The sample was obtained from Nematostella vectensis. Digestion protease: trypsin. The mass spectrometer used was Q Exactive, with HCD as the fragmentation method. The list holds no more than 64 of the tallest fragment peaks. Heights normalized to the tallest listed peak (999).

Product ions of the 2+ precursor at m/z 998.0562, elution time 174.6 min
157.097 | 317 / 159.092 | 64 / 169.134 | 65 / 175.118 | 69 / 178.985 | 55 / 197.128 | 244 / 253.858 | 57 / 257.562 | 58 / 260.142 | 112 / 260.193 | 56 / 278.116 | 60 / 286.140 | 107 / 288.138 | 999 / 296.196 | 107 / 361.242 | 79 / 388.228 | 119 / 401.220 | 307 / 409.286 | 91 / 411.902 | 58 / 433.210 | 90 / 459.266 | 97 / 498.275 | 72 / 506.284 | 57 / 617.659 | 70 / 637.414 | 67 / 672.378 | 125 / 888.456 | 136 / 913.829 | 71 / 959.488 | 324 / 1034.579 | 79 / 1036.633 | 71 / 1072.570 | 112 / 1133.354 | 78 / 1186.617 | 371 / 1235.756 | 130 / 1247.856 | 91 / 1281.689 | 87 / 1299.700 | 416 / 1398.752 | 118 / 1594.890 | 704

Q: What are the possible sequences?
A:
#1 [+43.0058]-LMLPVVLNLATDNVANVR (85%)

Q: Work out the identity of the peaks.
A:
- y1, 175.118
- y3, 388.228
- y4, 459.266
- y6, 672.378
- y8, 888.456
- y9, 959.488
- y10, 1072.570
- y11, 1186.617
- y12, 1299.700
- y13, 1398.752
- y15, 1594.890
- b1, 157.097
- b2, 288.138
- b3, 401.220
- b4, 498.275
- b9, 1036.633
- y12-H2O, 1281.689
- a2, 260.142
- internal PV-CO, 169.134
- internal PV, 197.128
- internal PVV, 296.196